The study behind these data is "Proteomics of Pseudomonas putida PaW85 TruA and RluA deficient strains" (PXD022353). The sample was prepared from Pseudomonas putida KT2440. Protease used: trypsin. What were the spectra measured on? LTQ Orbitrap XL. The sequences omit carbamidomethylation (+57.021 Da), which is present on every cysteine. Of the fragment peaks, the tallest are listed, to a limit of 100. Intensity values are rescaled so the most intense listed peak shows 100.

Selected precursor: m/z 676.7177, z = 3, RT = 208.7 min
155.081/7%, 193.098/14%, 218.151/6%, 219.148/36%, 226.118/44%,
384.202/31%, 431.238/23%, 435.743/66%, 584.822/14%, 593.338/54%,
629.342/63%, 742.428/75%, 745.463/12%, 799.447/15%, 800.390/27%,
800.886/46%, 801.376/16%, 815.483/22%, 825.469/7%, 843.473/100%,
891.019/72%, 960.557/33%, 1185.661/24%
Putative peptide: RVEMLLTPQNTMVALLAK (strong, 90%)
Precursor mass error: +2.0 ppm
Intensity explained: 56%
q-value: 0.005
Source protein: OmpA family protein (PP_1128, Q88NS6)
Species: Pseudomonas putida
Peak identities: 218.151: y2+, 226.118: int(PQ), 584.822: y11-NH3++, 593.338: y11++, 629.342: b5+, 742.428: b6+, 745.463: y7+, 815.483: a7+, 825.469: b7-H2O+, 843.473: b7+, 960.557: y9+, 1185.661: y11+